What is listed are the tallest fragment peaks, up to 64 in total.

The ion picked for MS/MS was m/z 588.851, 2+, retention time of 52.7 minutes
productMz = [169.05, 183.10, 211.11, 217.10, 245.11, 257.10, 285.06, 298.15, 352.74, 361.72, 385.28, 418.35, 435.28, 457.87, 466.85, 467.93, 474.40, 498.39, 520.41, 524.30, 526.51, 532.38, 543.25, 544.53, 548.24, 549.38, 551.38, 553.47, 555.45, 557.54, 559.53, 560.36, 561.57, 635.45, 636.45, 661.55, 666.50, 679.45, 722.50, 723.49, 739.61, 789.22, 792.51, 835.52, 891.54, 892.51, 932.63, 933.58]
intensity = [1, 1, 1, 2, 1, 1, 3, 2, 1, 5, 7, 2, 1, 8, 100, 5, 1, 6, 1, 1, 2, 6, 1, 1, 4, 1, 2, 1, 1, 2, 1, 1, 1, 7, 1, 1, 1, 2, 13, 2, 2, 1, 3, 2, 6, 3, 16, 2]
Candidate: LMPLSHLPLR
Conf.: 99%
PTMs: none
Chemical formula: C54H93N15O12S
Calculated monoisotopic mass: 1175.6849 Da
Bonds covered: 7 of 9
Measured neutral mass: 1175.687 Da
Stretches of unproven order: P8-R10
Assignments: 466.85 [y8^2], 932.63 [y8], 722.50 [y6], 457.87 [y8-18^2], 635.45 [y5], 385.28 [y3], 532.38 [y9^2], 498.39 [y4], 361.72 [y6^2], 792.51 [b7], 835.52 [y7], 217.10 [a2], 933.58 [y8 M+1], 418.35 [y7^2], 723.49 [y6 M+1], 636.45 [y5 M+1]

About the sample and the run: Species listed for the study: Mus musculus and Rattus norvegicus. Recorded for this sample: material: brain membrane fraction; treatment: affinity purification with anti-NRX1-3; method: Orbitrap Elite, CID top10. Proteins were proteolysed with trypsin. Tandem mass spectra were obtained by CID. Low-resolution MS/MS; allow 0.5 m/z on fragment masses.